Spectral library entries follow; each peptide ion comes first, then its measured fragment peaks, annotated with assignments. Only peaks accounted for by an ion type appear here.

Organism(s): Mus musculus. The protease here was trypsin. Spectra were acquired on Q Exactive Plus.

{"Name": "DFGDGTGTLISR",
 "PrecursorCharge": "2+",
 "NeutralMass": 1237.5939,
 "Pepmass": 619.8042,
 "peaks": [[120.08, 1, "imm F"], [175.12, 1, "y1"], [235.11, 19, "a2"], [262.15, 3, "y2"], [263.10, 3, "b2"], [320.13, 1, "b3"], [375.24, 2, "y3"], [646.39, 28, "y6"], [747.44, 11, "y7"], [804.46, 65, "y8"], [919.48, 27, "y9"], [976.51, 100, "y10"]]}
Assignment confidence: 0.99